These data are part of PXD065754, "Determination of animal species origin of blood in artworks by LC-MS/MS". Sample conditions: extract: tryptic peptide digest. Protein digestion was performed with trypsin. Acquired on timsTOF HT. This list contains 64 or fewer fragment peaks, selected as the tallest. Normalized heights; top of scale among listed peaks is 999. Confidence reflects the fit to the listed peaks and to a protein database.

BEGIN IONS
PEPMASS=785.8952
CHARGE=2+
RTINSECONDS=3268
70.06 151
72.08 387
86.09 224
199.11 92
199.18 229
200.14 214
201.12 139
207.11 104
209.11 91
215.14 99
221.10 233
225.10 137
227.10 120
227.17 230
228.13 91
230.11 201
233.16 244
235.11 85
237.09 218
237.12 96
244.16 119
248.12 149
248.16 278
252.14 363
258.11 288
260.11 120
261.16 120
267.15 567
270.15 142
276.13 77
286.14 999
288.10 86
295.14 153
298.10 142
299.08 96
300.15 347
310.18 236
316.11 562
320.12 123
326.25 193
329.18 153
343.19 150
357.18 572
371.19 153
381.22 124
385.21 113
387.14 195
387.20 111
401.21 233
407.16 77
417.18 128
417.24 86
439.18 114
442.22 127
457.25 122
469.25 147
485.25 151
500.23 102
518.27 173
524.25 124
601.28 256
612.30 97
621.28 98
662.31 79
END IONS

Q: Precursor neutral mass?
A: 1569.776 Da, obtained as 2 × (m/z − 1.00728).

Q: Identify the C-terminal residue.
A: Residue: histidine (H).

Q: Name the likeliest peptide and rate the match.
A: FLSHC(cam)LLVTLAC(cam)H (99%)

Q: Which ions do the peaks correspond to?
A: 72.08 is immonium V, 86.09 is immonium L/I, 233.16 is a2, 261.16 is b2, 298.10 is y2-H2O, 316.11 is y2, 387.14 is y3, 485.25 is b4, 500.23 is y4, 601.28 is y5, 612.30 is y10++

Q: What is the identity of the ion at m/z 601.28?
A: m/z: 601.28 | Ion: y5 | Description: the last 5 residues (TLACH), charge 1+

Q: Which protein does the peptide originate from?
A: Hemoglobin subunit alpha (HBA, P07405, Felis catus), residues 100 to 112; number of other genes with the same peptide: 2.

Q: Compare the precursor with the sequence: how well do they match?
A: Calculation gives m/z 785.8971, hence an error of -2.4 ppm.